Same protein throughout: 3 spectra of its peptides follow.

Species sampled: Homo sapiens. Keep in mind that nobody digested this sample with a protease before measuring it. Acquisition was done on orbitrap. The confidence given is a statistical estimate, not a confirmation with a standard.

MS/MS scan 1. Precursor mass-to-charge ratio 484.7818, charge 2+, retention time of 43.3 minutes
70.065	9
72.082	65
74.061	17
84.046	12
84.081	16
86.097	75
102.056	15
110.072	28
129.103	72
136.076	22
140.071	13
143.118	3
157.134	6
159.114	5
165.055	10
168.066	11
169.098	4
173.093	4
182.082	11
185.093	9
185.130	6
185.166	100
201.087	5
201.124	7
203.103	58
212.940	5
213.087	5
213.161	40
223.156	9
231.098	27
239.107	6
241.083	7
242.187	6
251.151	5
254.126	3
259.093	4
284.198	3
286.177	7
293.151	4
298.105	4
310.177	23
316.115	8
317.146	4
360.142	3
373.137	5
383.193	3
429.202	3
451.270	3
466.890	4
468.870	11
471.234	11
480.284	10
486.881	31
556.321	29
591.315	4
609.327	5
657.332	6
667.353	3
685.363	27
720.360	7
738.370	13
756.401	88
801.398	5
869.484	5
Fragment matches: Imm-P 70.065, Imm-V 72.082, Imm-E-H2O 84.046, Imm-L/I 86.097, Imm-E 102.056, int(LA-CO) 157.134, int(PA) 169.098, int(AE-CO) 173.093, int(LA) 185.130, a2 185.166, int(AE) 201.087, b2 213.161, b3 284.198, y3 286.177, int(AENR) 471.234, y5 556.321, y6-H2O 667.353, y6 685.363, y7 756.401, y8 869.484
Top hit: VLAENRPAV
Posterior probability: 99%

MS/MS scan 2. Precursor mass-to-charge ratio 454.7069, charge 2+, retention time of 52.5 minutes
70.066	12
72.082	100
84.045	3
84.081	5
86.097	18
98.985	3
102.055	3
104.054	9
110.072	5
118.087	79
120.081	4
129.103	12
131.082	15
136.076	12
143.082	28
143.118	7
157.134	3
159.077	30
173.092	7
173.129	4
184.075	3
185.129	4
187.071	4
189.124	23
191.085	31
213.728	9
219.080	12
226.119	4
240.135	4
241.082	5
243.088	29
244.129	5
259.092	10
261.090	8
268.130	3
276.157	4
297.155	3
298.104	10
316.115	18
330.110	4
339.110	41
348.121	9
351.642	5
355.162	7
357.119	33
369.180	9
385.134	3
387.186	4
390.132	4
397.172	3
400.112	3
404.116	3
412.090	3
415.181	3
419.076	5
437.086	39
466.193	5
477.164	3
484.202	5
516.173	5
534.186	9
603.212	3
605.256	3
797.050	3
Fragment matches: Imm-V 72.082, Imm-E-H2O 84.045, Imm-E 102.055, Imm-M 104.054, y1 118.087, y2 189.124, a2 191.085, b2 219.080, int(GVS-H2O) 226.119, int(GVS) 244.129, y3 276.157, int(EEG-H2O) 298.104, int(EEG) 316.115, b3-H2O 330.110, b3 348.121, int(MEE) 390.132, int(EEGV) 415.181, b4 477.164, b5-H2O 516.173, b5 534.186
Top hit: SMEEGVSAV
Posterior probability: 99%

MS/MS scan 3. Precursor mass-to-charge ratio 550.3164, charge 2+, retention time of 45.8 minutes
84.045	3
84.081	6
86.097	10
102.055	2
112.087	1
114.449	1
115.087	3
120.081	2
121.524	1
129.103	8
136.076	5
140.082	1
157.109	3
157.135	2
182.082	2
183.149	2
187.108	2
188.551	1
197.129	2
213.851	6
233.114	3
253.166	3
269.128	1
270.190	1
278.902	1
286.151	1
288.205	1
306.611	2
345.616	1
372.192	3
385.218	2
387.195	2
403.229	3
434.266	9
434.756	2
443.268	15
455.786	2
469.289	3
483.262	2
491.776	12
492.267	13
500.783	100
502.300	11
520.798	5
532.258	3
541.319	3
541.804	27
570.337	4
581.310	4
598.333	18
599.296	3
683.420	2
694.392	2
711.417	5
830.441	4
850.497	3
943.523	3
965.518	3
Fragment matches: Imm-E-H2O 84.045, Imm-L/I 86.097, Imm-E 102.055, Imm-R-NH3 112.087, y2 233.114, b2-NH3 253.166, b2 270.190, y3-NH3 372.192, int(LRD) 385.218, b7++ 434.266, b4 469.289, b8-NH3++ 483.262, b8++ 491.776, y4 502.300, prec-NH3++ 541.804, a5 570.337, b5-NH3 581.310, b5 598.333, a6 683.420, b6-NH3 694.392, b6 711.417, y7 830.441, b7-NH3 850.497, y8 943.523, b8-NH3 965.518
Top hit: RLAQELRDV
Posterior probability: 99%

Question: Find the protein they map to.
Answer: V-type proton ATPase 116 kDa subunit a 3 (TCIRG1, Q13488).

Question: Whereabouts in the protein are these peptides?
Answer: RLAQELRDV (103-111), SMEEGVSAV (340-348), VLAENRPAV (421-429).

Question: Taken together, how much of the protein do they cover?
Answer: 27 of its 830 residues (3%).